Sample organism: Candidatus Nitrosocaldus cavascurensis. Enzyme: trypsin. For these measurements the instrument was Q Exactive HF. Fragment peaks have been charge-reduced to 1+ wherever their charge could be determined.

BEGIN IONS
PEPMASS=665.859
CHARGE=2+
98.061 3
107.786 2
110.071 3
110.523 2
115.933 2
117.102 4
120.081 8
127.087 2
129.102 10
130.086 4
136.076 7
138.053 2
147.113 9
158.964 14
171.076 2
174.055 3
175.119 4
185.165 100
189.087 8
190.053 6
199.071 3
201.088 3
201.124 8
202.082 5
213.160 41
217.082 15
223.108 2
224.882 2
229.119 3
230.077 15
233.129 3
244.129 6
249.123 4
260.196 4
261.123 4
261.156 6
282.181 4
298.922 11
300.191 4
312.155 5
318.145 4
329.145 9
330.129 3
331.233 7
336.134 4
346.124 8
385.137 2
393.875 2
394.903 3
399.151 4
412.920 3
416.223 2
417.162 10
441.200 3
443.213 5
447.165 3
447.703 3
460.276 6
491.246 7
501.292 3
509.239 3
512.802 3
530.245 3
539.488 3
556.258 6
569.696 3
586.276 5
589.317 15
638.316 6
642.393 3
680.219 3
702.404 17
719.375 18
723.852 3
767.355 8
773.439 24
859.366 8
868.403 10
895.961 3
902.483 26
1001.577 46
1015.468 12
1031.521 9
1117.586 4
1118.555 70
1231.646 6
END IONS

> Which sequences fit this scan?
VLSEEAIEEAIK - almost certain, 99%

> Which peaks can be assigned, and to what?
a2 = 185.165 | y10 = 1118.555 | b2 = 213.160 | y8 = 902.483 | y7 = 773.439 | y6 = 702.404 | y5 = 589.317 | int(SE) = 217.082 | y1-H2O = 129.102 | int(SEEA) = 417.162 | y9 = 1031.521 | y1 = 147.113 | int(LS) = 201.124 | int(SE-CO) = 189.087 | int(SEE) = 346.124 | y3 = 331.233 | y4 = 460.276 | y11 = 1231.646 | int(EEAI) = 443.213 | b3-H2O = 282.181 | b3 = 300.191 | y2 = 260.196 | y1-NH3 = 130.086 | int(EA) = 201.088 | int(SE-H2O) = 199.071 | int(EEA) = 330.129

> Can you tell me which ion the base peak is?
The peak at m/z 185.165 belongs to a2, i.e. the first 2 residues (VL), charge 1+, minus CO.

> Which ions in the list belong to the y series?
y1, y2, y3, y4, y5, y6, y7, y8, y9, y10 and y11.

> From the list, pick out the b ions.
b2 and b3.

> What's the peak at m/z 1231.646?
The signal at m/z 1231.646 corresponds to y11, namely the last 11 residues (LSEEAIEEAIK), charge 1+.